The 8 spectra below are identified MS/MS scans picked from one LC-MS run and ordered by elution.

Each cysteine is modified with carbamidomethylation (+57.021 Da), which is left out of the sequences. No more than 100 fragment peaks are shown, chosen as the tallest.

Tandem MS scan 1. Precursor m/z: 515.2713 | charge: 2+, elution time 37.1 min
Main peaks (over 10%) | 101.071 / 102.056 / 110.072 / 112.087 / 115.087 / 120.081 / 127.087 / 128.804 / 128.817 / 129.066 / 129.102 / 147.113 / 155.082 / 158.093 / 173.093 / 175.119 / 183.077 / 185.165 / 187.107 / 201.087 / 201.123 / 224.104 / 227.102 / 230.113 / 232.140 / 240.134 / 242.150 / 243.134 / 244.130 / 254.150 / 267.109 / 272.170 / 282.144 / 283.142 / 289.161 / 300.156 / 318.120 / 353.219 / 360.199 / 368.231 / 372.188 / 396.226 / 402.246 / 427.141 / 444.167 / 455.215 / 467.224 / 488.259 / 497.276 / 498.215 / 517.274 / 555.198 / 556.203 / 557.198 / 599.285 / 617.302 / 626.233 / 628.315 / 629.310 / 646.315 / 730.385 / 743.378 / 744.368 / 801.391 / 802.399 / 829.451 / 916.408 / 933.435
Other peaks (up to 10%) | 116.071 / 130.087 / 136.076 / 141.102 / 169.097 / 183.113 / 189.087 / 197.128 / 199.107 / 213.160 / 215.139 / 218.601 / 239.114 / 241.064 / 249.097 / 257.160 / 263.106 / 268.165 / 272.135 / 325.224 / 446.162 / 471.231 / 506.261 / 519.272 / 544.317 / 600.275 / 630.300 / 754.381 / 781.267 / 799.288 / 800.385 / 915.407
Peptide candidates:
- EAVLEQQGR - 0.99
Formula: C42H72N14O16 | Mass error: +2.9 ppm | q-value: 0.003 | Species: Gallus gallus | Precursor neutral mass: 1028.528 Da | Residues whose order the peaks leave open: E1-A2
Identified fragments: y5 617.302 | y6 730.385 | y1 175.119 | b2 201.087 | immonium Q 101.071 | y4 488.259 | a2 173.093 | y7 829.451 | y1-NH3 158.093 | a1 102.056 | b3 300.156 | b3-H2O 282.144 | b2-H2O 183.077 | y3 360.199 | y2 232.140 | immonium R-NH3 112.087 | y5-H2O 599.285 | y4-NH3 471.231 | precursor-H2O 2+ 506.261 | y5-NH3 600.275

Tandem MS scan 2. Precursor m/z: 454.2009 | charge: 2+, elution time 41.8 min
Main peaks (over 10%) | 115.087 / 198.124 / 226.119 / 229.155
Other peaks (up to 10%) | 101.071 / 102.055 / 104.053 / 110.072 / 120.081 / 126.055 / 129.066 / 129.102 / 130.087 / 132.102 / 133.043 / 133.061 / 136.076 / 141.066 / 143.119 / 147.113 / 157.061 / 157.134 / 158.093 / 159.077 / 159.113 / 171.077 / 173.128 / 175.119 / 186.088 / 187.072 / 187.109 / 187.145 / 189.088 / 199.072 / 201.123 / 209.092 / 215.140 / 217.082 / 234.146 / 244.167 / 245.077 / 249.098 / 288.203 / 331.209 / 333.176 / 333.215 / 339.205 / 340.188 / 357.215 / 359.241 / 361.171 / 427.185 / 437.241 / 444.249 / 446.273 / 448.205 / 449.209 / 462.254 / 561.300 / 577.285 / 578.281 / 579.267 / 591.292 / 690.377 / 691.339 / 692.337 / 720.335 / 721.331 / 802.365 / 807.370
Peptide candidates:
- DACDSALR - 0.90
Formula: C34H58N12O15S | Mass error: +0.8 ppm | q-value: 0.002 | Precursor neutral mass: 906.387 Da | Residues whose order the peaks leave open: D1-A2
Identified fragments: a2 159.077 | y5 561.300 | y6 721.331 | immonium C(cam) 133.043 | y4 446.273 | y1 175.119 | b2 187.072 | y6 2+ 361.171 | y1-NH3 158.093 | y2 288.203 | y3 359.241

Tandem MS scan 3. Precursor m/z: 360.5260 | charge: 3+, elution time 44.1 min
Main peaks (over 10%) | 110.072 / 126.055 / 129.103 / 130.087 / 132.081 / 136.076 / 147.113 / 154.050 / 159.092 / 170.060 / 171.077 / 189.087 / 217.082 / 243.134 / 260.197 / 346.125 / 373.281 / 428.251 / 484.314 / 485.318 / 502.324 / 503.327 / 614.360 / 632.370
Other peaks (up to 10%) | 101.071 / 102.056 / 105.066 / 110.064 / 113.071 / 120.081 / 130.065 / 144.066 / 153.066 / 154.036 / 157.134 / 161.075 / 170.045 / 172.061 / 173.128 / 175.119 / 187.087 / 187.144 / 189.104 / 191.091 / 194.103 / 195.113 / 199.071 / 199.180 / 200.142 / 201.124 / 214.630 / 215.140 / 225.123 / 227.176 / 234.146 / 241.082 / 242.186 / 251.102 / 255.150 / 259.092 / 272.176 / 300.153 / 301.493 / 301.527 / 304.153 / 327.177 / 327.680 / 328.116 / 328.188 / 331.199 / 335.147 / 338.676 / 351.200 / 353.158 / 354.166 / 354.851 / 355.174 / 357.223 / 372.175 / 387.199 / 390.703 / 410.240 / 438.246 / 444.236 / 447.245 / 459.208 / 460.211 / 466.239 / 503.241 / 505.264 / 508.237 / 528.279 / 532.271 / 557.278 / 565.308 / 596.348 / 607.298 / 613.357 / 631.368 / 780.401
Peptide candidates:
- WLSQHPPSK - 0.99
Formula: C50H74N14O13 | Mass error: +0.2 ppm | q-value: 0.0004 | Species: Gallus gallus | Precursor neutral mass: 1078.556 Da | Residues whose order the peaks leave open: none
Identified fragments: y1 147.113 | y1-NH3 130.087 | y1-H2O 129.103 | y4 428.251 | immonium W 159.092 | immonium H 110.072 | b3 387.199 | y3 331.199 | y4 2+ 214.630 | precursor-NH3 3+ 354.851 | y7 2+ 390.703 | a2 272.176 | y7 780.401 | y8 2+ 447.245 | SQH internal 353.158 | y5 565.308 | y4-H2O 410.240 | LSQH internal 466.239 | immonium Q 101.071 | y2 234.146 | SQH-H2O internal 335.147 | y8-H2O 2+ 438.246 | y6-NH3 2+ 338.676

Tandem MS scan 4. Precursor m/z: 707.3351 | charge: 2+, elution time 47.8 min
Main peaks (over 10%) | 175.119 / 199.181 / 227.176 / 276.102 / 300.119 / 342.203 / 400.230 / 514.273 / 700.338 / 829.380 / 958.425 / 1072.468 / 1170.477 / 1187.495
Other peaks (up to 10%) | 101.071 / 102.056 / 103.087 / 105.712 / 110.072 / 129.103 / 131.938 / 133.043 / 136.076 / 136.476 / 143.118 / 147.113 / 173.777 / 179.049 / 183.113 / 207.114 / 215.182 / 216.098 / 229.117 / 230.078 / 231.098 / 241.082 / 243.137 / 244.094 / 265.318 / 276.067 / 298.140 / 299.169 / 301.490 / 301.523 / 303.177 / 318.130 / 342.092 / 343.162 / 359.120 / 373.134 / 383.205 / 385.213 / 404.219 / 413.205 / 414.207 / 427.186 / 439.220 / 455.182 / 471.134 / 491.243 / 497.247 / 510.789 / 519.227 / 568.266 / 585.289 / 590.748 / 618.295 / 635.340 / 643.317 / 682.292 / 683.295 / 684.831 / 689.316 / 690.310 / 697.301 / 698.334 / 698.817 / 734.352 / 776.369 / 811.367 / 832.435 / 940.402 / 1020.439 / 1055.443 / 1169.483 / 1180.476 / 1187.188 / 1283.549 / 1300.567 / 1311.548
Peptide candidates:
- LLDNEEGENPQR - 0.99
Formula: C57H92N18O24 | Mass error: +1.7 ppm | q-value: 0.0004 | Species: Gallus gallus | Precursor neutral mass: 1412.656 Da | Residues whose order the peaks leave open: none
Identified fragments: y10 1187.495 | a2 199.181 | y6 700.338 | y7 829.380 | y3 400.230 | y9 1072.468 | y8 958.425 | y4 514.273 | b2 227.176 | y1 175.119 | y10-NH3 1170.477 | b3 342.203 | DN internal 230.078 | y5 643.317 | DNE internal 359.120 | y11 1300.567 | LDN internal 343.162 | y7-H2O 811.367 | y9-NH3 1055.443 | y11-NH3 1283.549 | b5 585.289 | NE internal 244.094 | y10-H2O 1169.483 | y3-NH3 383.205 | y4-NH3 497.247 | precursor-H2O 2+ 698.334 | LD internal 229.117 | precursor-NH3 2+ 698.817 | b5-NH3 568.266 | immonium E 102.056 | b4-NH3 439.220 | immonium Q 101.071 | NEE internal 373.134 | y2 303.177 | NE-CO internal 216.098 | b6-NH3 697.301

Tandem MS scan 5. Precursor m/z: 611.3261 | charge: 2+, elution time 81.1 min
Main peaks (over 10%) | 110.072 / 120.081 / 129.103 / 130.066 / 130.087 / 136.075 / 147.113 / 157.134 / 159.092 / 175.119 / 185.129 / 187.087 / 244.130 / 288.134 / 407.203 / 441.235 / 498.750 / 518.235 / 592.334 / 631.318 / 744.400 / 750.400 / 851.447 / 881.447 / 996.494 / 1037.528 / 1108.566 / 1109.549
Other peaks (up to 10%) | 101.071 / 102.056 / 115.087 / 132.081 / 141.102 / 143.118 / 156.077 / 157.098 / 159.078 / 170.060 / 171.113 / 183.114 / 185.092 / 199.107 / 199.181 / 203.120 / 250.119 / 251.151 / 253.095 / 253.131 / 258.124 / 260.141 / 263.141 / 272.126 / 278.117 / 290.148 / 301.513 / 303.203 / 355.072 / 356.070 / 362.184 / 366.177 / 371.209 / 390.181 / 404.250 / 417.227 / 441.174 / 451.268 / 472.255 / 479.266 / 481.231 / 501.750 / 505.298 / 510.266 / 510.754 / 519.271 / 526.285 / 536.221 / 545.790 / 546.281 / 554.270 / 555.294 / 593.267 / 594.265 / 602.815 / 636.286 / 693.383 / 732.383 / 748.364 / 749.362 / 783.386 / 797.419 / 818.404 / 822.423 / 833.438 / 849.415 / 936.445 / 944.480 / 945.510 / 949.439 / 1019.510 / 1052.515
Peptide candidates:
- LAWTGTSTTGVK - 0.99
Formula: C54H88N14O18 | Mass error: -2.0 ppm | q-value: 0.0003 | Species: Gallus gallus | Precursor neutral mass: 1220.638 Da | Residues whose order the peaks leave open: G10-V11
Identified fragments: immonium W 159.092 | y9 851.447 | y8 750.400 | a2 157.134 | y10 1037.528 | b2 185.129 | y1 147.113 | y6 592.334 | y11 1108.566 | y1-H2O 129.103 | y1-NH3 130.087 | WT internal 288.134 | y4 404.250 | b3 371.209 | y10-NH3 2+ 510.754 | TG internal 159.078 | y9-H2O 833.438 | precursor-NH3 2+ 602.815 | y7 693.383 | y10 2+ 519.271 | y3 303.203 | b8 818.404 | GV internal 157.098 | y10-H2O 1019.510 | y10-H2O 2+ 510.266 | AW internal 258.124 | y9-H2O 2+ 417.227 | WT-CO internal 260.141 | y8-H2O 732.383 | b4 472.255 | y5 505.298

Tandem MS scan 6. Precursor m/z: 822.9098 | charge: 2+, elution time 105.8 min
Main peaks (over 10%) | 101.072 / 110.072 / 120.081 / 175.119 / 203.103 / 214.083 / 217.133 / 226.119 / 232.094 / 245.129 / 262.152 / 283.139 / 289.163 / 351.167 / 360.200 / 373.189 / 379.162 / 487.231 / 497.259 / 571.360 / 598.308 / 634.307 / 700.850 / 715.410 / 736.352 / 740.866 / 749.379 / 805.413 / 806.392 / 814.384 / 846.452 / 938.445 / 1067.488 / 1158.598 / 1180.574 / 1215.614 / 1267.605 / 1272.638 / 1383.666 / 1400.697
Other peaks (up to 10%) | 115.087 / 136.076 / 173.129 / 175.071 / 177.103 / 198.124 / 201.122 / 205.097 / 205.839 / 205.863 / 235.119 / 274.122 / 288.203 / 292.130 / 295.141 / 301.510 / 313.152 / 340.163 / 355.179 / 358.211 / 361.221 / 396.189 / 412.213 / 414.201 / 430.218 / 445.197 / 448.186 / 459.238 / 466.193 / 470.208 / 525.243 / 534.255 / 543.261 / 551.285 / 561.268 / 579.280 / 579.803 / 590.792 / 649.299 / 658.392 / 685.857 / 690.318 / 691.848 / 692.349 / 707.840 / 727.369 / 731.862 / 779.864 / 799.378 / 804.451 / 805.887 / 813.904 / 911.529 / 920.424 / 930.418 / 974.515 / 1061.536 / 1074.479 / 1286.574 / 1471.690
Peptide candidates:
- FPQGGPSQMGSPLVSR - 0.99
Formula: C71H113N21O22S | Mass error: -2.4 ppm | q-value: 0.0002 | Species: Gallus gallus | Precursor neutral mass: 1643.805 Da | Residues whose order the peaks leave open: P12-L13
Identified fragments: y15 2+ 749.379 | y13 1272.638 | y11 1158.598 | y7 715.410 | immonium F 120.081 | y8 846.452 | y14 1400.697 | a2 217.133 | immonium Q 101.072 | y12 1215.614 | y5 571.360 | y1 175.119 | y2 262.152 | PQ internal 226.119 | b2 245.129 | b14 1383.666 | y15-NH3 2+ 740.866 | b3 373.189 | b5 487.231 | y14 2+ 700.850 | PQG internal 283.139 | y10 1061.536 | precursor-H2O 2+ 813.904 | b3-H2O 355.179 | y14-NH3 2+ 692.349 | y9 974.515 | y14-H2O 2+ 691.848 | a5 459.238 | y6 658.392 | PQGG internal 340.163 | b8 799.378 | y3 361.221 | PSQ internal 313.152 | y11 2+ 579.803 | b9 930.418 | PSQ-H2O internal 295.141 | PQ-CO internal 198.124 | b5-NH3 470.208 | b11 1074.479

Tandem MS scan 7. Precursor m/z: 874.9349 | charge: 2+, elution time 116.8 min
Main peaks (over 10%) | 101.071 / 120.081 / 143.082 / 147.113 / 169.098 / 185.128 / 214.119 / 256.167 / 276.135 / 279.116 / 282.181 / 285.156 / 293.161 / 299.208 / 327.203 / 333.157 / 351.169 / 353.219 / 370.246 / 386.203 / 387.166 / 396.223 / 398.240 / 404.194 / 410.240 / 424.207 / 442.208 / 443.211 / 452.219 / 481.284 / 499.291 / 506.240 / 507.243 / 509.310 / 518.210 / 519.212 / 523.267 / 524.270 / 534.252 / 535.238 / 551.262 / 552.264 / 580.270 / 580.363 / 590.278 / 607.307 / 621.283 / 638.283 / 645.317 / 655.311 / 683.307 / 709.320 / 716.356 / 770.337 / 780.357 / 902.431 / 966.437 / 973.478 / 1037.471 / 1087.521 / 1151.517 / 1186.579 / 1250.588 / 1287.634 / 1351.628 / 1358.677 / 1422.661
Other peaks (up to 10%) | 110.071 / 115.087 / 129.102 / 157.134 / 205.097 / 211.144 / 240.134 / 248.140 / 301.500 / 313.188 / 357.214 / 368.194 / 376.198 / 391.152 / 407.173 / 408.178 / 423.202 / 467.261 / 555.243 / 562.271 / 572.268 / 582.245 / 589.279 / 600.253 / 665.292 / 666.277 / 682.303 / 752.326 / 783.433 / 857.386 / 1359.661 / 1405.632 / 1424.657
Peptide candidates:
- AAALATVNAWAEQTGM[Oxidation]K - 0.99
Formula: C75H121N21O25S | Mass error: -0.6 ppm | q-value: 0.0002 | Precursor neutral mass: 1747.855 Da | Residues whose order the peaks leave open: G15-M16
Identified fragments: b3 214.119 | y10 1151.517 | b4 327.203 | y10-CH4SO 1087.521 | y8 966.437 | y12 1351.628 | y7 780.357 | b2 143.082 | y12-CH4SO 1287.634 | a4 299.208 | y11 1250.588 | y4 452.219 | y6 709.320 | y9 1037.471 | VNA internal 285.156 | b5 398.240 | y13 1422.661 | AAL internal 256.167 | y7-CH4SO 716.356 | y11-CH4SO 1186.579 | y9-CH4SO 973.478 | y13-CH4SO 1358.677 | y3 351.169 | immonium Q 101.071 | y3-H2O 333.157 | a5 370.246 | b6 499.291 | WAE internal 387.166 | y5 580.270 | y1 147.113 | ATVN internal 386.203 | y6-CH4SO 645.317 | y1-H2O 129.102 | b9 783.433 | y13-NH3 1405.632 | a2 115.087 | y5-H2O 562.271 | ALAT internal 357.214

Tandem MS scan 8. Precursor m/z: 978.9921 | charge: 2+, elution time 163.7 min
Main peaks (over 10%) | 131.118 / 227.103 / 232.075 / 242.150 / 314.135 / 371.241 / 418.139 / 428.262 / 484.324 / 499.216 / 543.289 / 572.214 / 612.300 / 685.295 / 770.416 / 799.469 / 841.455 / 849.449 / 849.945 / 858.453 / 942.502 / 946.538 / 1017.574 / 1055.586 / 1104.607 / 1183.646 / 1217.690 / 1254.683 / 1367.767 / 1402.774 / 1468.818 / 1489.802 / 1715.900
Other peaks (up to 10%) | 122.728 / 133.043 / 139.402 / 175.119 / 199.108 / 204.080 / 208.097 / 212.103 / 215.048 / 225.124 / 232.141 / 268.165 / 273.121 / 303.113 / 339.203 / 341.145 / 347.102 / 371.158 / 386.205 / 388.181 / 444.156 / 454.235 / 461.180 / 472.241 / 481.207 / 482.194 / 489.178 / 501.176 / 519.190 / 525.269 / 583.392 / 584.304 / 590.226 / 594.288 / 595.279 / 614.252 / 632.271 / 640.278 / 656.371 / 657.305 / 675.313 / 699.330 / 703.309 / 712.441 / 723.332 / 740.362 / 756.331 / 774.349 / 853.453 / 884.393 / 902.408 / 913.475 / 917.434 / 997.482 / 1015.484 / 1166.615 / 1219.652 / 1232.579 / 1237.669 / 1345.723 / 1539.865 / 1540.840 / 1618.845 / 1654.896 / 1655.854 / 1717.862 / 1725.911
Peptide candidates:
- ACADATLAQITANIDPVGR - 0.99
Formula: C81H137N25O29S | Mass error: -2.0 ppm | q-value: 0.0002 | Precursor neutral mass: 1955.970 Da | Residues whose order the peaks leave open: A1-C2, P16-V17
Identified fragments: y4 428.262 | y12 1254.683 | y9 942.502 | y11 1183.646 | y10 1055.586 | y13 1367.767 | y14 1468.818 | y8 841.455 | y5 543.289 | b4 418.139 | b2 232.075 | y7 770.416 | b6-H2O 572.214 | b7-H2O 685.295 | CAD internal 347.102 | b7 703.309 | y2 232.141 | y1 175.119 | b8 774.349 | b6 590.226 | b8-H2O 756.331 | b5 489.178 | y11-NH3 1166.615 | b3 303.113 | b9 902.408 | y15 1539.865 | y6 656.371 | b10 1015.484 | b9-H2O 884.393 | y17 1725.911 | a5 461.180 | b10-H2O 997.482 | a2 204.080 | immonium C(cam) 133.043 | a7 675.313
Further peaks fit a co-eluting peptide: LQPESGQISAFSEVLPVR/2 at m/z 979.03, with b2 242.150 | b3 339.203 | y3 371.241 | y4 484.324 | y5 583.392 | b6 612.300 | y6 712.441 | b7 740.362 | y7 799.469 | y8 946.538 | y9 1017.574 | y10 1104.607 | y11 1217.690 | y13 1402.774 | y14 1489.802 | y15 1618.845 | y16 1715.900

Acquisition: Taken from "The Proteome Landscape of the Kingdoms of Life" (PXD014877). The digesting enzyme was trypsin. Fragmentation: HCD; instrument: Q Exactive.